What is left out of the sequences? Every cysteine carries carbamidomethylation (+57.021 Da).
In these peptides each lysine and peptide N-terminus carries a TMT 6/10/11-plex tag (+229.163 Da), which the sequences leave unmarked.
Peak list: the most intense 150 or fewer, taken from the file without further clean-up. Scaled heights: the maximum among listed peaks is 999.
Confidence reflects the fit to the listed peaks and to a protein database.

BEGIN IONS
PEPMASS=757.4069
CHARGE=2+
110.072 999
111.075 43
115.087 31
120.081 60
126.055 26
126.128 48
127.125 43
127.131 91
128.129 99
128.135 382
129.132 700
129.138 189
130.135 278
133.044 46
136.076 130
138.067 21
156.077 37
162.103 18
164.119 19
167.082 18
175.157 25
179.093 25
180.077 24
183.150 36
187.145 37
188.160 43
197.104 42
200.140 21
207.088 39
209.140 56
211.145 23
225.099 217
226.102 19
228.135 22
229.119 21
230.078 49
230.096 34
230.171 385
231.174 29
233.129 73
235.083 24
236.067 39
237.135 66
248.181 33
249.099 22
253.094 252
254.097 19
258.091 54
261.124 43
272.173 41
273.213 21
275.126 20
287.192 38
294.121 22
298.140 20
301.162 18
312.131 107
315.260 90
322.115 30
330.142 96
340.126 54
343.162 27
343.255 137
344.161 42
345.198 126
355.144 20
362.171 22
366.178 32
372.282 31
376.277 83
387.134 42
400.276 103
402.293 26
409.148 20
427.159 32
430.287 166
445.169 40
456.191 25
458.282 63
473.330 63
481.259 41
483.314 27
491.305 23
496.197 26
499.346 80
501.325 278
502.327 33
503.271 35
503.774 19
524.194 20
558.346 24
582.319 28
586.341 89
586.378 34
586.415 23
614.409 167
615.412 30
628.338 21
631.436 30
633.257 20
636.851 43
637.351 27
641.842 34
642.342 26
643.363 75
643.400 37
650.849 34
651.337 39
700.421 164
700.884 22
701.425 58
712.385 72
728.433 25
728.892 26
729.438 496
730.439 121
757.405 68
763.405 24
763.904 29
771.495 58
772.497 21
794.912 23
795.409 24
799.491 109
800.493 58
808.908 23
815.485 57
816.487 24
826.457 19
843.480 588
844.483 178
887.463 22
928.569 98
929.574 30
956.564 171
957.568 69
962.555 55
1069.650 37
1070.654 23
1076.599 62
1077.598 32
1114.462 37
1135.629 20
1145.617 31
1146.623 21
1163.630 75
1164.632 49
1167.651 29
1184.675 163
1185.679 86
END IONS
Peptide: unknown

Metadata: The origin of the sample is Mus musculus. Sample details: strain: C57BL/6J; material: pancreatic islets.